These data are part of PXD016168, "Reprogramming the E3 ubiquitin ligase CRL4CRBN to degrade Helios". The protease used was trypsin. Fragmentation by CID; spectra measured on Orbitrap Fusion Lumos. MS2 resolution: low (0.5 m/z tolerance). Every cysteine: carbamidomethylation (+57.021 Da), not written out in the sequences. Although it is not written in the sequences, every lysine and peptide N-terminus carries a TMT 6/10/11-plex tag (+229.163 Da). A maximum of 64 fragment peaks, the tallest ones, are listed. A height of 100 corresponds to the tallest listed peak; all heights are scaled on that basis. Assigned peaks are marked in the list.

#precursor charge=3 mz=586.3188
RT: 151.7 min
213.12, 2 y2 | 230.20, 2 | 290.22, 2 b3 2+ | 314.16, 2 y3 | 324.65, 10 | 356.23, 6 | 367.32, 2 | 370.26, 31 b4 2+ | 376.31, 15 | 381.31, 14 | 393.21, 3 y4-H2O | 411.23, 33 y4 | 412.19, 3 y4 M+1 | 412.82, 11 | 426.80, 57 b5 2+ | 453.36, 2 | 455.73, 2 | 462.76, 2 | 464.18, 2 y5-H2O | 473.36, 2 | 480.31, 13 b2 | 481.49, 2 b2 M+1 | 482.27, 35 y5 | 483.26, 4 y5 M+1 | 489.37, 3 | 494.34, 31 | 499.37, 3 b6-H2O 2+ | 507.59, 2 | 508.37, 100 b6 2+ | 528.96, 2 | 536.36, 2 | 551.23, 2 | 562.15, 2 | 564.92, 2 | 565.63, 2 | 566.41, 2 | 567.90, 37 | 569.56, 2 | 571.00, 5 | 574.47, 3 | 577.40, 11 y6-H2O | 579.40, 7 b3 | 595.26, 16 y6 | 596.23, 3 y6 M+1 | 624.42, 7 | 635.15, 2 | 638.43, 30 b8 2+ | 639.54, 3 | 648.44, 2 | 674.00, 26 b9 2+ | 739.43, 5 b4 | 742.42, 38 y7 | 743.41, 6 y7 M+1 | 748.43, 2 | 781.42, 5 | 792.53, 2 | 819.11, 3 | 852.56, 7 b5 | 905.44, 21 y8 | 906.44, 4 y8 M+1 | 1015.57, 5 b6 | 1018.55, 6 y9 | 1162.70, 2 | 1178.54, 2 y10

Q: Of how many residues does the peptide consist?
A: A total of 13 residues.

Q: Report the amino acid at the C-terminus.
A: H, histidine.

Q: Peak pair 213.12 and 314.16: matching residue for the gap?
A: The gap equals 101.04 and corresponds to threonine (T), which has a residue mass of 101.05.

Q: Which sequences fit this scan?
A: IHVCLYFIAPTGH (confidence 99%)

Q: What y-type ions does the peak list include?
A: y2, y3, y4, y5, y6, y7, y8, y9 and y10.

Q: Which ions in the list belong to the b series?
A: b2, b3, b4, b5, b6, b8 and b9.

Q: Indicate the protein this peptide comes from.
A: Septin-6 (SEPTIN6, Q14141), residues 148 to 160.

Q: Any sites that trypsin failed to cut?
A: None were missed.